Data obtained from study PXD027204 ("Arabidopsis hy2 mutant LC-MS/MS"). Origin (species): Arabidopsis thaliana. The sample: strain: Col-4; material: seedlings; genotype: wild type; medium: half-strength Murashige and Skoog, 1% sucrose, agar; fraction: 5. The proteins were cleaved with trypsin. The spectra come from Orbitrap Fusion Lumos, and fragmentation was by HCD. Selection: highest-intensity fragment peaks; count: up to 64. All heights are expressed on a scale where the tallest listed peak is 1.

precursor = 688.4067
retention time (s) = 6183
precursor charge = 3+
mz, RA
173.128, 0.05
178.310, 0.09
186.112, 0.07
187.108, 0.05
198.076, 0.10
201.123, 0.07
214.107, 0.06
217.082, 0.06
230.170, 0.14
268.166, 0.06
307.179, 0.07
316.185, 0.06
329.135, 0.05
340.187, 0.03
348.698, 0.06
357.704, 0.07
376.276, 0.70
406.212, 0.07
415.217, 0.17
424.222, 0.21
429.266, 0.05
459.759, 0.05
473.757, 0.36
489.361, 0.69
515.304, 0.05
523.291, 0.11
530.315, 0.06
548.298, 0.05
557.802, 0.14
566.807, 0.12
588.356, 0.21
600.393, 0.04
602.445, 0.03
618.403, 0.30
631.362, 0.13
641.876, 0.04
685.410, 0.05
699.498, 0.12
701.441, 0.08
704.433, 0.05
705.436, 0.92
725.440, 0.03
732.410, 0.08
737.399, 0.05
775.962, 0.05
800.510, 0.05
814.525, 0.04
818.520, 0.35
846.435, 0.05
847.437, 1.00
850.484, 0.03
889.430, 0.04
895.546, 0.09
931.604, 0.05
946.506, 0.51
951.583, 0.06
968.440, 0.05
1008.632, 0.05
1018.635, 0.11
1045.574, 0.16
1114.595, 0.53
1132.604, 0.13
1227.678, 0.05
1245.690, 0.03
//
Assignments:
int. SL-CO	173.128
int. VS	187.108
int. SL	201.123
int. TD	217.082
intact tag	230.170
y1	376.276
int. TDVV	415.217
b2	429.266
y2	489.361
b3	530.315
y3-H2O	600.393
y3	618.403
b4	631.362
y4	705.436
b5	732.410
y5-H2O	800.510
y5	818.520
b6	847.437
y6	931.604
b7	946.506
y7	1018.635
b8	1045.574
b9-H2O	1114.595
b9	1132.604
b10-H2O	1227.678
b10	1245.690
Possible sequences:
#1 [TMT6plex]-AQTTTDVVSLLSEIK[TMT6plex] | very strong, 99%
Chemical formula: C85[13C]8H161N19[15N]2O30; Theoretical neutral mass: 2062.1927 Da; Intensity explained: 68%; Bond coverage: 13 of 14; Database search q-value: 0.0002; Measured neutral mass: 2062.198 Da